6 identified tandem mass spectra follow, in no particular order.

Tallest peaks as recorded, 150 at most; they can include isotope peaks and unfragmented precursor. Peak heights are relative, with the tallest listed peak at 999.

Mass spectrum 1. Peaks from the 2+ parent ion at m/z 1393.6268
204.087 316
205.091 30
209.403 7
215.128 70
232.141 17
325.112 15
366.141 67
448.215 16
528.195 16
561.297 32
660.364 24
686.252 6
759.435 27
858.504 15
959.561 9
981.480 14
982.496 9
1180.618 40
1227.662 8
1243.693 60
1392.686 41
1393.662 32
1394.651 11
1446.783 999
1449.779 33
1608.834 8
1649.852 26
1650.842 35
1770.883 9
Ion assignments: 232.141 y2; 448.215 y4; 561.297 y5; 660.364 y6; 759.435 y7; 858.504 y8; 204.087 HexNAc; 366.141 HexHexNAc; 528.195 Hex2HexNAc; 1243.693 Y0; 1446.783 Y1; 1649.852 Y2; 205.091 HexNAc 13C; 1650.842 Y2 13C
Leading candidate: AN(+1540.53)VTVVVITDGR picked at isotope +2, probable

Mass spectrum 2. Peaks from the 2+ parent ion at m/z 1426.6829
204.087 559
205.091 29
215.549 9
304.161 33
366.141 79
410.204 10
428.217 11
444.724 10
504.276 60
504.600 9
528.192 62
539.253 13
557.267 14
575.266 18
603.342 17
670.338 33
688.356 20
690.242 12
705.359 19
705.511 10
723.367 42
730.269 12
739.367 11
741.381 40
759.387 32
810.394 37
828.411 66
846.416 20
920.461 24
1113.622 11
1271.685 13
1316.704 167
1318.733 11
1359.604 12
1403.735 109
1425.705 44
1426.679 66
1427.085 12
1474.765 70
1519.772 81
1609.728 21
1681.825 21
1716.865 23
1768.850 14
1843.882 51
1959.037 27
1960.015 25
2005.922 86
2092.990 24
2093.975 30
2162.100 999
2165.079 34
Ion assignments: 304.161 y2; 504.276 y4; 603.342 y5; 1113.622 y10; 1271.685 y12; 575.266 b6; 688.356 b7; 759.387 b8; 846.416 b9; 428.217 b5-H2O; 670.338 b7-H2O; 741.381 b8-H2O; 828.411 b9-H2O; 204.087 HexNAc; 366.141 HexHexNAc; 528.192 Hex2HexNAc; 1959.037 Y0; 2162.100 Y1; 205.091 HexNAc 13C
Leading candidate: GTTSVELASPLSVN(+892.32)VTVER picked at isotope +1, probable

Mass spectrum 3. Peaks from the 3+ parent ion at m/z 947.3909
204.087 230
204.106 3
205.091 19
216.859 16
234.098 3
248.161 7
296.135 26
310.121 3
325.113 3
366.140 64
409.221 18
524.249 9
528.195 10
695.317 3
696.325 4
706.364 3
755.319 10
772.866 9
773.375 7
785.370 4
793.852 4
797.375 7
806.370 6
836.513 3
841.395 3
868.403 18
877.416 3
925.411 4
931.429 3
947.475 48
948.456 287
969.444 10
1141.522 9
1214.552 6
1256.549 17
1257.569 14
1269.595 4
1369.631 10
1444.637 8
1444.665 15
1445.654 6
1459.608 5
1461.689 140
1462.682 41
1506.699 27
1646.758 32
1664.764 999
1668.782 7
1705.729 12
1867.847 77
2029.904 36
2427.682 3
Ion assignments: 296.135 b3; 409.221 b4; 868.403 b8; 969.444 b9; 204.087 HexNAc; 366.140 HexHexNAc; 1461.689 Y0; 1664.764 Y1; 1867.847 Y2; 2029.904 Y3; 205.091 HexNAc 13C; 1462.682 Y0 13C
Leading candidate: GTHIDC(+57.02)AITN(+1378.48)MTK, probable

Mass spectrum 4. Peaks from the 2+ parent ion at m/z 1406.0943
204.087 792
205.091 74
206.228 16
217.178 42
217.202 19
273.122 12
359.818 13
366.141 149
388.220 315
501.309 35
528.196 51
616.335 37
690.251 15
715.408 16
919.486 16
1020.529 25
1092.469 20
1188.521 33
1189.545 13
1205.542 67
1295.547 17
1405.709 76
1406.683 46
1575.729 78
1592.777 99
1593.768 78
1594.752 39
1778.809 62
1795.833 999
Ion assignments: 388.220 y4; 501.309 y5; 616.335 y6; 715.408 y7; 919.486 y9; 1020.529 y10; 273.122 b3; 1092.469 b11; 1205.542 b12; 1188.521 b12-NH3; 204.087 HexNAc; 366.141 HexHexNAc; 528.196 Hex2HexNAc; 1592.777 Y0; 1795.833 Y1; 205.091 HexNAc 13C; 1593.768 Y0 13C
Leading candidate: NSAAN(+1216.42)DTGFVDIPSGK picked at isotope +2, probable

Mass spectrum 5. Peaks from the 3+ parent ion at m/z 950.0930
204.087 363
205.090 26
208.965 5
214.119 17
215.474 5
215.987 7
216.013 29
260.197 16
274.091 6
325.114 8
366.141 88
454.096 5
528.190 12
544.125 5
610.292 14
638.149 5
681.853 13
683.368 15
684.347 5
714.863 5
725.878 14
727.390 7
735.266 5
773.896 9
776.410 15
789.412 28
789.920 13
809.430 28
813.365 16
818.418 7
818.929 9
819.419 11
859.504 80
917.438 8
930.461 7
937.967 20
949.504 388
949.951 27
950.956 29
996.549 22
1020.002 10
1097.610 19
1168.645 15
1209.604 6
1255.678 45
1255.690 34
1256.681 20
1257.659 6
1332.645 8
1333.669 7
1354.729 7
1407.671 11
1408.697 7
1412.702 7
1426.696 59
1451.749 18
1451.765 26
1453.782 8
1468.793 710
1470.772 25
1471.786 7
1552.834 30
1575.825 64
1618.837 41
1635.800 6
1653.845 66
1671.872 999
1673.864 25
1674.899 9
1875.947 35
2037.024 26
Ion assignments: 260.197 y2; 859.504 y8; 1097.610 y10; 1168.645 y11; 1255.678 y12; 214.119 b2; 610.292 b6; 204.087 HexNAc; 366.141 HexHexNAc; 528.190 Hex2HexNAc; 1468.793 Y0; 1671.872 Y1; 205.090 HexNAc 13C; 1256.681 y12 13C
Leading candidate: N(+1378.48)VSATHPQFAGVIK picked at isotope +1, probable

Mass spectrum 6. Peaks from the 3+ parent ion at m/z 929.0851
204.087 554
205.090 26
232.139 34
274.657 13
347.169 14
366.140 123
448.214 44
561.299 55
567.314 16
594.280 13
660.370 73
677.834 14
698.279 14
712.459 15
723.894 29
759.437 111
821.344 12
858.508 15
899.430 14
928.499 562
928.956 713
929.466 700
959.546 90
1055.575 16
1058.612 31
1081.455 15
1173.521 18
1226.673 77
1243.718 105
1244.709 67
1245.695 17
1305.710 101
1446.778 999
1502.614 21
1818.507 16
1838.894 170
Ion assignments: 232.139 y2; 347.169 y3; 448.214 y4; 561.299 y5; 660.370 y6; 759.437 y7; 858.508 y8; 959.546 y9; 1058.612 y10; 567.314 b6-NH3; 204.087 HexNAc; 366.140 HexHexNAc; 723.894 Y1++; 1243.718 Y0; 1446.778 Y1; 205.090 HexNAc 13C
Leading candidate: AN(+1540.53)VTVVVITDGR picked at isotope +1, probable

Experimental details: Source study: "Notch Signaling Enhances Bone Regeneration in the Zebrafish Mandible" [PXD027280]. The specimen is from Danio rerio. The study asks how Notch signaling affects bone regeneration after mandibular injury in zebrafish, using pharmacological Notch inhibition and conditional transgenic Notch stimulation. Proteomics of the regenerating mandible tissue was used to examine how Notch shapes the metabolic landscape of the callus. The sample was digested using trypsin. The peptides were measured on Q Exactive HF. Fragment peaks have been charge-reduced to 1+ wherever their charge could be determined.